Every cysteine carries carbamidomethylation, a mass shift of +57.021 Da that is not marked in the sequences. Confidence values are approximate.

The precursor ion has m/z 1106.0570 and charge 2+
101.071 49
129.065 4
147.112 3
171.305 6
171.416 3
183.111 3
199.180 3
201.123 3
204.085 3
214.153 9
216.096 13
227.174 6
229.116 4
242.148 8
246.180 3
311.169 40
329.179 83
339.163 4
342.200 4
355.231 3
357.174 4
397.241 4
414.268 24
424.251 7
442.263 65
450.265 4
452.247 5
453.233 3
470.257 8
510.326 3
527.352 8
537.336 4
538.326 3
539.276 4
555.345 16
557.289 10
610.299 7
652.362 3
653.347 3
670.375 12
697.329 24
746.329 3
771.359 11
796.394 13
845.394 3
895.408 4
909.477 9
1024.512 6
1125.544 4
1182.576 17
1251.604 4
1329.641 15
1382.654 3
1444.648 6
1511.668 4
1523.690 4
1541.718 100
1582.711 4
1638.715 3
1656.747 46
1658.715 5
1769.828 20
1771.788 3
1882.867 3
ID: LSQIIDPDFGTDIVSCGFVK
Conf.: 0.99
PTMs: only the fixed ones
Precursor mass error: +3.0 ppm
Matched intensity: 88%
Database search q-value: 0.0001
Matched peaks: 147.112 = y1+ | 246.180 = y2+ | 450.265 = y4+ | 610.299 = y5+ | 697.329 = y6+ | 796.394 = y7+ | 909.477 = y8+ | 1024.512 = y9+ | 1125.544 = y10+ | 1182.576 = y11+ | 1329.641 = y12+ | 1541.718 = y14+ | 771.359 = y14++ | 1656.747 = y15+ | 1769.828 = y16+ | 201.123 = b2+ | 329.179 = b3+ | 442.263 = b4+ | 555.345 = b5+ | 670.375 = b6+ | 1523.690 = y14-H2O+ | 1638.715 = y15-H2O+ | 183.111 = b2-H2O+ | 311.169 = b3-H2O+ | 424.251 = b4-H2O+ | 537.336 = b5-H2O+ | 538.326 = b5-NH3+ | 652.362 = b6-H2O+ | 653.347 = b6-NH3+ | 414.268 = a4+ | 527.352 = a5+ | 199.180 = int. II-CO | 214.153 = int. QI-CO | 216.096 = int. SQ | 227.174 = int. II | 229.116 = int. ID | 242.148 = int. QI | 342.200 = int. IID | 355.231 = int. QII | 470.257 = int. QIID | 101.071 = imm(Q)

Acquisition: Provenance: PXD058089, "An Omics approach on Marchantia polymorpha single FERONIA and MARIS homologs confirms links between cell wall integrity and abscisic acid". The sample is from Marchantia polymorpha. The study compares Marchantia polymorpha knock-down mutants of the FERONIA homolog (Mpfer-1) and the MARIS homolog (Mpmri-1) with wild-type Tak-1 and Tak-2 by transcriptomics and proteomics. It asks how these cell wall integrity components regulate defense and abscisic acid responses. Conditions of this sample: run type: fraction series; material: thallus with rhizoids; pooled conditions: Tak-1, Tak-2, Mpfer-1, Mpmri-1; extract: strong cation exchange fractionation; fraction: SCX fraction 6. For digestion, trypsin was used. Spectra were acquired by HCD fragmentation; the instrument was Q Exactive Plus.